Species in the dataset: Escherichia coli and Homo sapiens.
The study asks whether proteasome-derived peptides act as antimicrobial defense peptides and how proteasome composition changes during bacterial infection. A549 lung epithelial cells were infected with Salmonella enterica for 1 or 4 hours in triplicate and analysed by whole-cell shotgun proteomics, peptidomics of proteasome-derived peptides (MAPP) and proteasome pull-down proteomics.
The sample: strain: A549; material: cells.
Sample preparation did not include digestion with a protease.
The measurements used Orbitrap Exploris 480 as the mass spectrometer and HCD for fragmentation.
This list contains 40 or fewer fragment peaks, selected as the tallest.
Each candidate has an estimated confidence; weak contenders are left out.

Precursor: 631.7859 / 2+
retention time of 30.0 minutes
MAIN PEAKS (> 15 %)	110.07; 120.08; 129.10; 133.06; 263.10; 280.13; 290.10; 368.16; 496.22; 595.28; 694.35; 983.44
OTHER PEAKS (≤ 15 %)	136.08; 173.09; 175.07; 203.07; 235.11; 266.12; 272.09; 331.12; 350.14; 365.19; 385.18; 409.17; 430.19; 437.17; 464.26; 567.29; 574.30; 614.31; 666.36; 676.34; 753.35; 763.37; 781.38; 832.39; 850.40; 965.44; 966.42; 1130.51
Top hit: TEHQVVSSDFN
Assignment confidence: 99%
Competing matches: none
Matched intensity: 85% | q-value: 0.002 | From protein: Glyceraldehyde-3-phosphate dehydrogenase (GAPDH, P04406) | Location: 277-287 | Measured neutral mass: 1261.557 Da | Residues the ladder does not order: T1-H3, S8-D9
Interpreted peaks: imm. H (110.07), imm. F (120.08), y1 (133.06), internal SS (175.07), internal SD (203.07), y2-NH3 (263.10), internal HQ (266.12), internal SSD-H2O (272.09), y2 (280.13), internal SSD (290.10), internal HQV (365.19), b3 (368.16), internal SSDF (437.17), internal HQVV (464.26), b4 (496.22), a5 (567.29), b5 (595.28), a6 (666.36), b6-H2O (676.34), b6 (694.35), b7-H2O (763.37), b7 (781.38), b8-H2O (850.40), b9-H2O (965.44), b9-NH3 (966.42), b9 (983.44), b10 (1130.51)